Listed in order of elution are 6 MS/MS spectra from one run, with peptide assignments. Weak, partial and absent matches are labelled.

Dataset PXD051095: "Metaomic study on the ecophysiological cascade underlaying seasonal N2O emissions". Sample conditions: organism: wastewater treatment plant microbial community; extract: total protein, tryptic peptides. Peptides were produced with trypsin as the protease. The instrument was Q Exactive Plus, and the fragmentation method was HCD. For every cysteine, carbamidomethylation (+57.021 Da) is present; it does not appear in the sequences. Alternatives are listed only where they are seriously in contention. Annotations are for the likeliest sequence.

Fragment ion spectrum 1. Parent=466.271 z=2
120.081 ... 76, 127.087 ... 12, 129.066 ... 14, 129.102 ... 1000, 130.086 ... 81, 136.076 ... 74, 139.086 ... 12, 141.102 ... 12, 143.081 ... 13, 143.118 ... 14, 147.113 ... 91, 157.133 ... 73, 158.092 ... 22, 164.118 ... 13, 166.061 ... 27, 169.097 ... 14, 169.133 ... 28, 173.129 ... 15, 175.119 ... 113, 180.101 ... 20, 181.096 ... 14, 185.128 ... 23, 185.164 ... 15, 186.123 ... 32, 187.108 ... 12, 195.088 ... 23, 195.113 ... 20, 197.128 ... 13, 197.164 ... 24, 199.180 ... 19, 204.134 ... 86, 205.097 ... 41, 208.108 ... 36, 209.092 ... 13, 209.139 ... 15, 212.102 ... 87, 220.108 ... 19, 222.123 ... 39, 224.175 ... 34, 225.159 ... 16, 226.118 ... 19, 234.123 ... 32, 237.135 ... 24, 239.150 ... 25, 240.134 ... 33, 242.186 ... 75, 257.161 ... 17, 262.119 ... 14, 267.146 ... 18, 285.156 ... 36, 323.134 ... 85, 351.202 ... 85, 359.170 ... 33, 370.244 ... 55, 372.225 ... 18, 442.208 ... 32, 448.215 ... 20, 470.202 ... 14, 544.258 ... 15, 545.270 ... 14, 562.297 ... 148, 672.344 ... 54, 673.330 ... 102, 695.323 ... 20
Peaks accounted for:
* 120.081 = immonium F
* 129.102 = y1-H2O
* 130.086 = y1-NH3
* 147.113 = y1
* 186.123 = y2-H2O
* 187.108 = y2-NH3
* 204.134 = y2
* 224.175 = b2-H2O
* 225.159 = b2-NH3
* 242.186 = b2
* 351.202 = y3
* 359.170 = int PNF
* 370.244 = b3
* 448.215 = y4-NH3
* 545.270 = y5-NH3
* 562.297 = y5
* 673.330 = y6-NH3
Leading candidate: IKQPNFGK
Estimated confidence: moderate
Neutral mass: 930.527 Da

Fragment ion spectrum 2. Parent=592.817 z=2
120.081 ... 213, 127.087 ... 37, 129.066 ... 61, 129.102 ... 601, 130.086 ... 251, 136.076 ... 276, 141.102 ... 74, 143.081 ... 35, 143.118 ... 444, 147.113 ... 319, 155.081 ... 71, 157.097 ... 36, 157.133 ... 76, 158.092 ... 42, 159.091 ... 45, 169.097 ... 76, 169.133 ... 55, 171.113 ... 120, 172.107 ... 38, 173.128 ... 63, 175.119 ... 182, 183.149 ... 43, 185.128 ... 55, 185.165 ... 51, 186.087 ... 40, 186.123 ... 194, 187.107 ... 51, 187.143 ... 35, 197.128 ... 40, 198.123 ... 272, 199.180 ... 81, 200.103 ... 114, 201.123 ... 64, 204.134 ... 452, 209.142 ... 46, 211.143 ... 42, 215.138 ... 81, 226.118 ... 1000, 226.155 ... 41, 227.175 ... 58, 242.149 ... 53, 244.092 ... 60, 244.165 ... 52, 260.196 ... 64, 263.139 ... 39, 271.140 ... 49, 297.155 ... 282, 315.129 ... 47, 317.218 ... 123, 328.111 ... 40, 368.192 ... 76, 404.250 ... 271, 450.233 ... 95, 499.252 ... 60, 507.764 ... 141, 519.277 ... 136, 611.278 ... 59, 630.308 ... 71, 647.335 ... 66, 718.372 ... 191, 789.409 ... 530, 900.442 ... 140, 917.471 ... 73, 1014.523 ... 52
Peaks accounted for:
* 129.102 = y1-H2O
* 130.086 = y1-NH3
* 143.081 = int AA
* 143.118 = a2
* 147.113 = y1
* 171.113 = b2
* 172.107 = int QA-CO
* 173.128 = int SL-CO
* 183.149 = int LP-CO
* 186.123 = y2-H2O
* 187.107 = y2-NH3
* 198.123 = int PQ-CO
* 200.103 = int QA
* 201.123 = int SL
* 204.134 = y2
* 211.143 = int LP
* 226.118 = int PQ
* 244.092 = int QD
* 271.140 = int QAA
* 297.155 = int PQA
* 315.129 = int AQD
* 317.218 = y3
* 368.192 = int PQAA
* 404.250 = y4
* 450.233 = b5-NH3
* 499.252 = y10-NH3++
* 507.764 = y10++
* 519.277 = y5
* 611.278 = int PQAAQD
* 630.308 = y6-NH3
* 647.335 = y6
* 718.372 = y7
* 789.409 = y8
* 900.442 = y9-NH3
* 917.471 = y9
* 1014.523 = y10
Leading candidate: GLPQAAQDSLGK
Estimated confidence: very high
PTMs: none
Elemental formula: C50H85N15O18
Bond coverage: 10 of 11
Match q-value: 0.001
Neutral mass: 1183.619 Da
Residues the ladder does not order: G1-L2

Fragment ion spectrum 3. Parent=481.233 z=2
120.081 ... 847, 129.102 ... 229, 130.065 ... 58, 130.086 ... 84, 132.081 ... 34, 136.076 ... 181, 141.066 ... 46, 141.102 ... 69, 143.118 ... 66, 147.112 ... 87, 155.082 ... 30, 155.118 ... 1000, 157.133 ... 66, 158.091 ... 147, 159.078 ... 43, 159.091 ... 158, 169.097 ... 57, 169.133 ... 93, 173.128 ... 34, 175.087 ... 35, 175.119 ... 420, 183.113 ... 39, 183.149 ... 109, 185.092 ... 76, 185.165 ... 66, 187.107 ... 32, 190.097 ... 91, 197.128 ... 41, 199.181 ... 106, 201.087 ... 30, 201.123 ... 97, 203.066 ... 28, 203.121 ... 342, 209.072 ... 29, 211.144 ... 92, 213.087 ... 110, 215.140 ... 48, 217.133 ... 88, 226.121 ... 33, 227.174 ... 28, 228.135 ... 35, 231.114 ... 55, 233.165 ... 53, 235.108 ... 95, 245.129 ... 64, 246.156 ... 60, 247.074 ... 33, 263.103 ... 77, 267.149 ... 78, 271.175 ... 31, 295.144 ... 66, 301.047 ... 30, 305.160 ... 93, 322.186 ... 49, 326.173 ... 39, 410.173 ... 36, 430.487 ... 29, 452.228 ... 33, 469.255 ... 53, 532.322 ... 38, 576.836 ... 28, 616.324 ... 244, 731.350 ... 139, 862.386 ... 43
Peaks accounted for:
* 120.081 = immonium F
* 158.091 = y1-NH3
* 175.119 = y1
* 203.121 = a2
* 231.114 = b2
* 305.160 = y2-NH3
* 322.186 = y2
* 410.173 = int DFF
* 452.228 = y3-NH3
* 469.255 = y3
* 616.324 = y4
* 731.350 = y5
* 862.386 = y6
Leading candidate: VMDFFFR
Estimated confidence: high
PTMs: none
Elemental formula: C47H64N10O10S
Bond coverage: 6 of 6
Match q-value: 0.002
Neutral mass: 960.451 Da
Residues the ladder does not order: none

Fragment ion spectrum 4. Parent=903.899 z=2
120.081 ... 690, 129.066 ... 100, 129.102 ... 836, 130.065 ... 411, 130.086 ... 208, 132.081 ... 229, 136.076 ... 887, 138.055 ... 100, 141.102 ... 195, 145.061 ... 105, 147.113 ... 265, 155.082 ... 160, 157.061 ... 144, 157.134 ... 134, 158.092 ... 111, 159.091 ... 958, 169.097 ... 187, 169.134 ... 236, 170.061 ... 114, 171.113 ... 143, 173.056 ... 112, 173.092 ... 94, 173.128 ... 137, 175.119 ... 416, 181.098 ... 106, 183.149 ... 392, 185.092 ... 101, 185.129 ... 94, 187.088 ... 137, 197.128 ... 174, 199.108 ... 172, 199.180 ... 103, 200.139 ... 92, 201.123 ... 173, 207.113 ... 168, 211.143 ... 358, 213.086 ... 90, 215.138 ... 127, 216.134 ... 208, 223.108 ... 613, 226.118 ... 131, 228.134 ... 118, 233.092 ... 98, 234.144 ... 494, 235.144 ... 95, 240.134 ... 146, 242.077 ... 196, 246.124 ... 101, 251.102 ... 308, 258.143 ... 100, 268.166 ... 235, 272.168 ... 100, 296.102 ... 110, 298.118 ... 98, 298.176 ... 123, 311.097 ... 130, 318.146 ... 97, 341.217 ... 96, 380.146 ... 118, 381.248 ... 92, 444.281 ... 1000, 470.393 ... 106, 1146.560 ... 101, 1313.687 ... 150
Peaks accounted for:
* 129.102 = y1-H2O
* 130.086 = y1-NH3
* 136.076 = immonium Y
* 145.061 = a2
* 147.113 = y1
* 159.091 = immonium W
* 173.056 = b2
* 216.134 = y2-H2O
* 234.144 = y2
* 242.077 = b3-H2O
* 298.176 = int PLS
* 444.281 = y4
* 1146.560 = y10
Leading candidate: DGSSWGAGTMYSYPLSK
Estimated confidence: low
Neutral mass: 1805.783 Da

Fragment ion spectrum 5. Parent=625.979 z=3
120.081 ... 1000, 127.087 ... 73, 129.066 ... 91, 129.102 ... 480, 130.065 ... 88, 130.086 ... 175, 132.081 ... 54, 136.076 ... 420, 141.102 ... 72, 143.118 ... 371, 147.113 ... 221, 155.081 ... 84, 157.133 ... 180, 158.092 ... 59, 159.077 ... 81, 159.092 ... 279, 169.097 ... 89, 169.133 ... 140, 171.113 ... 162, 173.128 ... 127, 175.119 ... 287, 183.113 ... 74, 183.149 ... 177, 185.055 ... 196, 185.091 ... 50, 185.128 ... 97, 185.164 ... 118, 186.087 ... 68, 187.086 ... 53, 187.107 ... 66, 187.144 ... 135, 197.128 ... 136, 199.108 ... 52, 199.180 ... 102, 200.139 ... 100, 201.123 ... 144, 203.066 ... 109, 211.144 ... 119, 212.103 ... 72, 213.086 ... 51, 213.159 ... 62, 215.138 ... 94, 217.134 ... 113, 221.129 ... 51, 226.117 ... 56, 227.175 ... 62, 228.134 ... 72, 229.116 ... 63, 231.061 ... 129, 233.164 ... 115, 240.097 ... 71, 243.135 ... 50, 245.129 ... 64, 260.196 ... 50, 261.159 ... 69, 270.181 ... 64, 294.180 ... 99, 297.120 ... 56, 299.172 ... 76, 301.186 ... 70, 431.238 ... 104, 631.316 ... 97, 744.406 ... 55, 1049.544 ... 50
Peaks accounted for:
* 120.081 = immonium F
* 129.102 = y1-H2O
* 130.086 = y1-NH3
* 147.113 = y1
* 203.066 = a2
* 228.134 = int VAG
* 231.061 = b2
* 270.181 = int GLV
* 294.180 = y2
* 299.172 = int QGL
* 431.238 = y3
* 631.316 = y5
* 744.406 = y6
* 1049.544 = y9
Leading candidate: DDQQGLVAGTFLAEHFK
Estimated confidence: high
PTMs: none
Elemental formula: C84H126N22O27
Bond coverage: 7 of 16
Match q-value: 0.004
Neutral mass: 1874.915 Da
Residues the ladder does not order: Q3-A8, G9-F11, A13-E14

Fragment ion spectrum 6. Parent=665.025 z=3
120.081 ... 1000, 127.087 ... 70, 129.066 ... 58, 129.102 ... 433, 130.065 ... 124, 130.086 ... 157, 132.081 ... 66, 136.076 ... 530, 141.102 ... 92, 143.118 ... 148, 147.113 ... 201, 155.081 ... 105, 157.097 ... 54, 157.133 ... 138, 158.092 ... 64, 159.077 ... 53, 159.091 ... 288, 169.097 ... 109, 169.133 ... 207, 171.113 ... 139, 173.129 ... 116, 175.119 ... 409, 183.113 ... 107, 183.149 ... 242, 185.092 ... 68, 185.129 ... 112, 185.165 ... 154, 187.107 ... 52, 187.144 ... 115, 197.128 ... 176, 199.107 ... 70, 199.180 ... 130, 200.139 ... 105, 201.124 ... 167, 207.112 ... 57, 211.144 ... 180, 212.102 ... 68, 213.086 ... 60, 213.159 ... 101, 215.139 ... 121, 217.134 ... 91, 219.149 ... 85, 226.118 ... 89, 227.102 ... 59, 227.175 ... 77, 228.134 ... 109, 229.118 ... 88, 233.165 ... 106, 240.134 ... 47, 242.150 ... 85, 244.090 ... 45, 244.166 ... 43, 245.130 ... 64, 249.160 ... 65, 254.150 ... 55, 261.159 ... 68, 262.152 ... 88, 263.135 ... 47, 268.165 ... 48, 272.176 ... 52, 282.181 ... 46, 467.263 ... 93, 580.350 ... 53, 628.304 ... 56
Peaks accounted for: no assignments
Leading candidate: unidentified
Neutral mass: 1992.053 Da